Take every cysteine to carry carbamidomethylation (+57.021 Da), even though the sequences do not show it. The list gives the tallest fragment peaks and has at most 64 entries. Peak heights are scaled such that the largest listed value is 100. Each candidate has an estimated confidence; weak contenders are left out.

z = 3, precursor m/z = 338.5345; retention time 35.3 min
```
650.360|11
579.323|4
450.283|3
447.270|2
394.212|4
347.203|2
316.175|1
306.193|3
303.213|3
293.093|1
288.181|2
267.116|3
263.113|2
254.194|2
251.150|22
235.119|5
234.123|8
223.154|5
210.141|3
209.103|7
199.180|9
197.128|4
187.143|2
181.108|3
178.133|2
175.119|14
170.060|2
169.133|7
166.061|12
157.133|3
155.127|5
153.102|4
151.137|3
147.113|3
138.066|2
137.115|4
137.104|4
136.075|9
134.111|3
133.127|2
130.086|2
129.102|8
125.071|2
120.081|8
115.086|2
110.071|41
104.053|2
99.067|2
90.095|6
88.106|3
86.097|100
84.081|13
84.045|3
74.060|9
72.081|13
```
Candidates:
1. LLHAEFKR (firm, 99%)
Precursor mass error: -0.1 ppm
Bonds covered: 6 of 7
Protein: S phase cyclin A-associated protein in the endoplasmic reticulum (SCAPER, Q9BY12)
Protein positions: 598-605
Order taken from the database: none
Fragment ions: [(175.119, "y1 +R"), (303.213, "y2 +K"), (450.283, "y3 +F"), (579.323, "y4 +E"), (650.360, "y5 +A"), (394.212, "y6^2 +H"), (199.180, "a2"), (181.108, "internal HA-28"), (209.103, "internal HA"), (223.154, "internal LH-28"), (251.150, "internal LH"), (84.045, "imm(E-18)"), (84.081, "imm(K-17)"), (86.097, "imm(L/I)"), (110.071, "imm(H)"), (120.081, "imm(F)")]

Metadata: The sample derives from Homo sapiens. Experimental condition: material: cultured cells; fraction: HILIC fraction 10. The digest was prepared with trypsin. The peptide ions were fragmented by HCD.